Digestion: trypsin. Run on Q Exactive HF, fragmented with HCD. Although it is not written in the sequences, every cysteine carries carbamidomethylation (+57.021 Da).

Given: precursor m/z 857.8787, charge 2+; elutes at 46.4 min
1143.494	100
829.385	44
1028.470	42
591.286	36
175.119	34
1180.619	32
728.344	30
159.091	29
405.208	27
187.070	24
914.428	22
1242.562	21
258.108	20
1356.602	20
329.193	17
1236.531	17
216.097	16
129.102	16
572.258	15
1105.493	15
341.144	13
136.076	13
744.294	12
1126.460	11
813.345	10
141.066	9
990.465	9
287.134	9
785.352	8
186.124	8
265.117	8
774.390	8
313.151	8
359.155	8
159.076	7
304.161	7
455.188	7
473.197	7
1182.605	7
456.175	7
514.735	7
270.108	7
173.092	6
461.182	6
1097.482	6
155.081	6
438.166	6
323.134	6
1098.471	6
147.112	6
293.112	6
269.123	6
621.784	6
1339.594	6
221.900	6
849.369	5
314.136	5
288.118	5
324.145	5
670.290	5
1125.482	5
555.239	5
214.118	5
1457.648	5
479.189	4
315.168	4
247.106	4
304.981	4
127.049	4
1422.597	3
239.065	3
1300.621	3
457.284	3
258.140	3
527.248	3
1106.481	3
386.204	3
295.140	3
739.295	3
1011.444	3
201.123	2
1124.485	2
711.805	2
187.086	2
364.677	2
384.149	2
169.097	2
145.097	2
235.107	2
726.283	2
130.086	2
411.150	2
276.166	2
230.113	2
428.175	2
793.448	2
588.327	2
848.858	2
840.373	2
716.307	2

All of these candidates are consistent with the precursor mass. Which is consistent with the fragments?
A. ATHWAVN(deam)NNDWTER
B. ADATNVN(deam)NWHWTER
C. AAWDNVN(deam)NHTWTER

Candidate B.

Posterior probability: 99%
Ions assigned: 1143.494 = y8 | 1028.470 = y7 | 591.286 = y4 | 175.119 = y1 | 728.344 = y5 | 159.091 = imm W | 405.208 = y3 | 187.070 = b2 | 914.428 = y6 | 1242.562 = y9 | 258.108 = b3 | 1356.602 = y10 | 216.097 = TN internal | 341.144 = b4-H2O | 1126.460 = y8-NH3 | 287.134 = y2-NH3 | 186.124 = NV-CO internal | 359.155 = b4 | 159.076 = a2 | 304.161 = y2 | 455.188 = b5-H2O | 473.197 = b5 | 456.175 = b5-NH3 | 514.735 = y7++ | 270.108 = DAT-H2O internal | 173.092 = AT internal | 155.081 = AT-H2O internal | 621.784 = y9++ | 849.369 = precursor-NH3++ | 288.118 = DAT internal | 324.145 = WH internal | 670.290 = y10-NH3++ | 1125.482 = y8-H2O | 555.239 = b6-NH3 | 214.118 = NV internal | 1457.648 = y11 | 315.168 = TNV internal | 386.204 = ATNV internal | 1011.444 = y7-NH3 | 145.097 = AT-CO internal | 230.113 = a3